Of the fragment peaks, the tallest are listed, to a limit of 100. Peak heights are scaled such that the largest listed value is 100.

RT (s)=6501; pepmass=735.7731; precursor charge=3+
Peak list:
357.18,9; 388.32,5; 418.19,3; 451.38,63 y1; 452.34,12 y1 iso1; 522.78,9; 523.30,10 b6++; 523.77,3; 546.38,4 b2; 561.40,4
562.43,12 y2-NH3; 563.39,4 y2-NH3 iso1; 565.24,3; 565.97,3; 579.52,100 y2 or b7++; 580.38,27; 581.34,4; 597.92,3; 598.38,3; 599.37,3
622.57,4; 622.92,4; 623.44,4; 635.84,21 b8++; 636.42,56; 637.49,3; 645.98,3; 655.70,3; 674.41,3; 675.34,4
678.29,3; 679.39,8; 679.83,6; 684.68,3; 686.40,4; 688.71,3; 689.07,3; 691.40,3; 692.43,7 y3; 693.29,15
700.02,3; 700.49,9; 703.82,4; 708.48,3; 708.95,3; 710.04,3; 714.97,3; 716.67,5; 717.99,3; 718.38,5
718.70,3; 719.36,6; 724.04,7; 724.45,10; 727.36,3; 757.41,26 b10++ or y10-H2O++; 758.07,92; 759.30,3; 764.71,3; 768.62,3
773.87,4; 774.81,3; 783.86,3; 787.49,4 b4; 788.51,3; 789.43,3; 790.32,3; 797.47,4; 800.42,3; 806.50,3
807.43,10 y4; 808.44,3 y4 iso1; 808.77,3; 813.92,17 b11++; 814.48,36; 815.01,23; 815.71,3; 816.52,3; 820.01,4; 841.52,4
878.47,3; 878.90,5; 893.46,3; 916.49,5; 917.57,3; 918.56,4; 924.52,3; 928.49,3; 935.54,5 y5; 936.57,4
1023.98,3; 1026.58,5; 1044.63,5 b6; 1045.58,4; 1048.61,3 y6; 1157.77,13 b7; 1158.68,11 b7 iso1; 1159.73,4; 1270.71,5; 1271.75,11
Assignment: [+304.2071]-IQQLQEILQDLQK[+304.2071]
Confidence: firm, 99%
Modified residues: a TMTpro tag on the N-terminus and a TMTpro tag on K13
Molecular formula: C86[13C]14H171N21[15N]4O29
Explained intensity: 37%
Source protein: Ankycorbin (RAI14, Q9P0K7)
Location: 431-443
Organism: Homo sapiens
Observed mass: 2204.297 Da
Order taken from the database: I1-Q2, Q3-L4, Q5-E6

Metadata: Derived from Homo sapiens. The sample: material: cultured cells; mixed conditions: mesothelioma patient-derived cell lines 7T, 8T, 13T and healthy primary control cells. Proteins were subjected to digestion with trypsin. For these measurements the instrument was Orbitrap Fusion Lumos and fragmentation was done by CID. Fragment m/z values are accurate only to about 0.5.